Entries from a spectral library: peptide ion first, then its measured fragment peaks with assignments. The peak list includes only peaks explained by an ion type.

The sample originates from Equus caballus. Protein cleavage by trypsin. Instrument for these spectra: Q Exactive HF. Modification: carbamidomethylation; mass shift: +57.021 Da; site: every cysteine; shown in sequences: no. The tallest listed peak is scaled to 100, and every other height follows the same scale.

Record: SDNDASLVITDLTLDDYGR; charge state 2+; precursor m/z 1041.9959
#1 175.119; 24 y_1
#2 230.078; 20 int DN
#3 395.204; 94 y_3
#4 510.233; 33 y_4
#5 625.254; 25 y_5
#6 952.476; 25 y_8
#7 1067.490; 26 y_9
#8 1168.548; 94 y_10
#9 1281.628; 100 y_11
#10 1363.678; 17 y_12-NH3
#11 1380.699; 84 y_12
#12 1580.818; 28 y_14
Confidence in the match: high, 99%

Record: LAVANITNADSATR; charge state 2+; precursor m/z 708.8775
#1 157.134; 26 a_2
#2 175.119; 17 y_1
#3 185.129; 100 b_2
#4 284.198; 23 b_3
#5 434.236; 47 y_4
#6 620.304; 15 y_6
#7 734.343; 18 y_7
#8 835.388; 87 y_8
#9 948.471; 21 y_9
#10 1062.523; 26 y_10
#11 1133.560; 19 y_11
Confidence in the match: high, 99%